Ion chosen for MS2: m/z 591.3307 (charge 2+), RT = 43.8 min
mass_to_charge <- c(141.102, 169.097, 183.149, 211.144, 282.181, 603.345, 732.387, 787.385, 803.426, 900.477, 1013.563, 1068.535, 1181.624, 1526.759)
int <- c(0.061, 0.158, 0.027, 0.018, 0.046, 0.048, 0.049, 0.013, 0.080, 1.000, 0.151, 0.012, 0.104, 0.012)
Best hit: APLPAEVRESL
Chance of being right: 0.99
PTMs: none | Monoisotopic mass: 1180.6452 Da | Intensity explained: 92% | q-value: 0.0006 | From protein: Disco-interacting protein 2 homolog A (DIP2A, Q14689) | Location: 11-21 | Species: Homo sapiens | Order taken from the database: A1-P2, V7-L11
Matched peaks: 603.345 is y5; 732.387 is y6; 803.426 is y7; 900.477 is y8; 1013.563 is y9; 169.097 is b2; 282.181 is b3; 141.102 is a2; 183.149 is PL-CO internal; 211.144 is PL internal

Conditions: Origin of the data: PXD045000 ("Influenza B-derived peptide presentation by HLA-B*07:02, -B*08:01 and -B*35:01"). The origin of the sample is Homo sapiens. Sample details: strain: C1R.B*07:02; material: B-lymphoblastoid cells; genotype: transfected with HLA-B*07:02; treatment: uninfected; extract: HLA class I peptides immunopurified with W6/32 antibody; fraction: pool 8. Digestion protocol: none (no protease). What were the spectra measured on? Q Exactive.